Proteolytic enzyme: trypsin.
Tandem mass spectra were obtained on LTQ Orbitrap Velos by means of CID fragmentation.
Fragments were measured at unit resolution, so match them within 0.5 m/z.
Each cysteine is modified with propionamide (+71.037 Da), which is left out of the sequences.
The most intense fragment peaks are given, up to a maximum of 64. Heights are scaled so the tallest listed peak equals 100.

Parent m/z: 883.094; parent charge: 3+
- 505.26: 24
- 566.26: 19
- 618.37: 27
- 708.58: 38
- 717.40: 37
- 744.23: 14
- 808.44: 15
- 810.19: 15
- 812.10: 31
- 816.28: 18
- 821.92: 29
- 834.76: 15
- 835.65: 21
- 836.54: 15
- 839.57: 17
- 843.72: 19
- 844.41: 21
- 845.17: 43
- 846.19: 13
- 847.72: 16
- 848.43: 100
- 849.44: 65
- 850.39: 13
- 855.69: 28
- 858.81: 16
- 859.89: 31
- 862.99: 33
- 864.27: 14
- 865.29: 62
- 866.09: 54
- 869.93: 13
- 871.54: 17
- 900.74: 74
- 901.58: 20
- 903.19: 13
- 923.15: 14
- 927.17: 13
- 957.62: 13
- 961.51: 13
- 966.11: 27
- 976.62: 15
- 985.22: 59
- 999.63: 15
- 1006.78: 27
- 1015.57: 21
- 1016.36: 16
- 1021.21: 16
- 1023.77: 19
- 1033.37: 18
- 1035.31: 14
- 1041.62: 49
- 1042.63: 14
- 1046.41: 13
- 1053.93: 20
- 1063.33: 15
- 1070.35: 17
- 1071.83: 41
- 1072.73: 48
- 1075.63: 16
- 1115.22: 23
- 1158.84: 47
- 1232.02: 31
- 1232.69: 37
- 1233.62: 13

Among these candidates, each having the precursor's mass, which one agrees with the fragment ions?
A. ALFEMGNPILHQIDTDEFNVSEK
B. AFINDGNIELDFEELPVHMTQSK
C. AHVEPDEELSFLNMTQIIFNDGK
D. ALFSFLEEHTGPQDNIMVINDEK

D (ALFSFLEEHTGPQDNIMVINDEK). Matched b and y ions by option: 3 for A, 6 for B, 2 for C and 21 for D.

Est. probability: 99%
Explained peaks: 505.26 -> y4 | 566.26 -> b5 | 618.37 -> y5 | 708.58 -> y12(2+) | 717.40 -> y6 | 808.44 -> b7 | 848.43 -> y7 | 849.44 -> y7 iso1 | 900.74 -> b16(2+) | 961.51 -> y8 | 966.11 -> b17(2+) | 985.22 -> y17(2+) | 1015.57 -> b18(2+) | 1041.62 -> y18(2+) | 1071.83 -> b19(2+) | 1075.63 -> y9 | 1115.22 -> y19(2+) | 1158.84 -> y20(2+) | 1232.02 -> y21(2+)